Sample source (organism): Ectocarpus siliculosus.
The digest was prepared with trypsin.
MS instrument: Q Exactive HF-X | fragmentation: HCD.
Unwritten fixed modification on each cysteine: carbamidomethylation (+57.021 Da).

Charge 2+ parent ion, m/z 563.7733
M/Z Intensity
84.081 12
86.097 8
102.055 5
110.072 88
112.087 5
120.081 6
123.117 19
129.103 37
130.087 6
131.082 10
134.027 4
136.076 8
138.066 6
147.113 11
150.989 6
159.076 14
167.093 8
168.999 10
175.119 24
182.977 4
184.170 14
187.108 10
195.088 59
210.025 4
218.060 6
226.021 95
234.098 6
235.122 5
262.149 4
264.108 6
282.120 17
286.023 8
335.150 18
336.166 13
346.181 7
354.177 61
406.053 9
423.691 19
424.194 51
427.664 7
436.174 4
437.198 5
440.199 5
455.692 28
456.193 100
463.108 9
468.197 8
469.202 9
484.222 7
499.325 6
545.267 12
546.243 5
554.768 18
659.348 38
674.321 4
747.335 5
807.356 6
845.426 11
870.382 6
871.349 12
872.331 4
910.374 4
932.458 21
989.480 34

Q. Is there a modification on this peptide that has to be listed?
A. The answer is no.

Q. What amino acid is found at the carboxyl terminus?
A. R, that is, arginine.

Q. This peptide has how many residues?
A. 10 residues.

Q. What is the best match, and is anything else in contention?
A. HGSWPSNSVR
Confidence: firm

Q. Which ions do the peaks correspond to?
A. 110.072 immonium H; 195.088 b2; 659.348 y6; 989.480 y9; 175.119 y1; 932.458 y8; 554.768 prec-H2O++; 282.120 b3; 545.267 y5-NH3; 845.426 y7; 468.197 b4; 167.093 a2; 264.108 b3-H2O; 112.087 immonium R-NH3

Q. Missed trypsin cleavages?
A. There are none.

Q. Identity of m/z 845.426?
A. m/z 845.426 represents y7, namely the last 7 residues (WPSNSVR), charge 1+.